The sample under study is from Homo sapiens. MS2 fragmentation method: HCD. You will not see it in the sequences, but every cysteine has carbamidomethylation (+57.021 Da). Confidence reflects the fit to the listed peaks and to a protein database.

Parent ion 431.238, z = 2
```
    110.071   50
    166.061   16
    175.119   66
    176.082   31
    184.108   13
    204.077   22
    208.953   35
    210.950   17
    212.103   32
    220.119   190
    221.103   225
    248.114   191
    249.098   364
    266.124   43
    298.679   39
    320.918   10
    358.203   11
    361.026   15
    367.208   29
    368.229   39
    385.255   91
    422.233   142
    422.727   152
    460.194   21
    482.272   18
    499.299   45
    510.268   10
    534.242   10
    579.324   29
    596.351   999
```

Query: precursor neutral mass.
Computed: 860.461 Da. Method: (m/z − 1.00728) × 2.

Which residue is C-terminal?
Residue: arginine (R).

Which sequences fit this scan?
QHPNPLR (99%)

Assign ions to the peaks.
596.351 y(5); 249.098 b(2)-NH3; 248.114 b(2)-H2O; 422.727 parent-NH3^2; 422.233 parent-H2O^2; 385.255 y(3); 175.119 y(1); 110.071 immonium H; 499.299 y(4); 266.124 b(2); 368.229 y(3)-NH3; 298.679 y(5)^2; 212.103 PN internal; 579.324 y(5)-NH3; 367.208 y(6)^2; 460.194 b(4)-NH3; 482.272 y(4)-NH3; 184.108 PN-CO internal

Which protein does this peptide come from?
Platelet-activating factor acetylhydrolase IB subunit alpha1 (PAFAH1B3, Q15102), residues 143 to 149.

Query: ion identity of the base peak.
mz=596.351; ion=y(5); description=the last 5 residues (PNPLR), charge 1+